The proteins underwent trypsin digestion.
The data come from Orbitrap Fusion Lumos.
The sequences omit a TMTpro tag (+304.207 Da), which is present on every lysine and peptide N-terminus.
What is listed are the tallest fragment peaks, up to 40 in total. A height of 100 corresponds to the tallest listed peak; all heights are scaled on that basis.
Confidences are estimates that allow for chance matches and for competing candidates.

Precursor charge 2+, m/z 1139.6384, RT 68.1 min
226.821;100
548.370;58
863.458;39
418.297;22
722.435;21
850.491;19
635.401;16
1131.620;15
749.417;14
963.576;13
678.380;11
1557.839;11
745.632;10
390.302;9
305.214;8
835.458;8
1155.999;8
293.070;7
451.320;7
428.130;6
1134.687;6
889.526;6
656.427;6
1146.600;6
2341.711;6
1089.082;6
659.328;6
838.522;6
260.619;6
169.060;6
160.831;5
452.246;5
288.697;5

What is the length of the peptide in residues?
It contains 16 residues.

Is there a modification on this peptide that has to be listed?
No modification to report.

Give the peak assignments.
| m/z | ion |
|---|---|
| 305.214 | whole tag |
| 390.302 | a1 |
| 418.297 | b1 |
| 451.320 | y1 |
| 548.370 | y2 |
| 635.401 | y3 |
| 678.380 | b3 |
| 722.435 | y4 |
| 749.417 | b4 |
| 835.458 | a5 |
| 850.491 | y5 |
| 863.458 | b5 |
| 963.576 | y6 |

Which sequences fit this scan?
LMEANPNAGIIQSSPK, probability 99%